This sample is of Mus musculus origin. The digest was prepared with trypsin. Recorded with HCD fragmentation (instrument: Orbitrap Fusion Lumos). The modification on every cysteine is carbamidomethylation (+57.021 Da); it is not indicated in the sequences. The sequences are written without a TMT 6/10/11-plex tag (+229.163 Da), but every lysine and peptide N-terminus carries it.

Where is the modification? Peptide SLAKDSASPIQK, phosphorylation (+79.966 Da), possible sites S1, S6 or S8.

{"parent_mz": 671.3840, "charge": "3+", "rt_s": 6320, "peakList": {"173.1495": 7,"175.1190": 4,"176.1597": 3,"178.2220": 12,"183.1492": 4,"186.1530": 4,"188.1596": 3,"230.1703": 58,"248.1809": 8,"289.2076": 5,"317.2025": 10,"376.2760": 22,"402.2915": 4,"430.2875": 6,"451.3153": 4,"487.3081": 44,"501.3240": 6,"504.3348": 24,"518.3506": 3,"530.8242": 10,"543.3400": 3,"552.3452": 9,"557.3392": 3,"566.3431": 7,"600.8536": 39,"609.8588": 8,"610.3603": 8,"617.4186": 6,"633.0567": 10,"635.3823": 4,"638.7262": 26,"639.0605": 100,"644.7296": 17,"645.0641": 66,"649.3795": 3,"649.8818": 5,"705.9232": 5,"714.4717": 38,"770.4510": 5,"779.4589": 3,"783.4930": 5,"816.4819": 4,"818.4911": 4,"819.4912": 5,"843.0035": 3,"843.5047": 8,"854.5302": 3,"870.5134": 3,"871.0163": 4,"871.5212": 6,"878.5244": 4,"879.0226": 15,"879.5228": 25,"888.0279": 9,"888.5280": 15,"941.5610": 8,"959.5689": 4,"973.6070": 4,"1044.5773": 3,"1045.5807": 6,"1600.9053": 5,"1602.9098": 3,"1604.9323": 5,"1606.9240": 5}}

A modification at S8 accounts for b6(2+) at 530.8242 and b7(2+) at 566.3431, whereas one at S6 does not. Evidence: b1 at 317.2025, b6(2+) at 530.8242 and b7(2+) at 566.3431. Fits S8. Does not fit S1. The site of modification is S8; the peptide is SLAKDSAS(ph)PIQK.

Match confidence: very strong
Annotation: 230.17 (tag ion), 289.21 (a1), 317.20 (b1), 376.28 (y1), 402.29 (a2), 430.29 (b2), 487.31 (b5(2+)), 501.32 (b3), 504.33 (y2), 530.82 (b6(2+)), 557.34 (b7-H2O(2+)), 566.34 (b7(2+)), 600.85 (b8-H3PO4(2+)), 617.42 (y3), 638.73 (p-H3PO4(3+)), 649.38 (b9-H3PO4(2+)), 649.88 (b9-H3PO4(2+) iso1), 705.92 (b10-H3PO4(2+)), 714.47 (y4), 783.49 (y5-H3PO4), 854.53 (y6-H3PO4), 941.56 (y7-H3PO4), 973.61 (b5)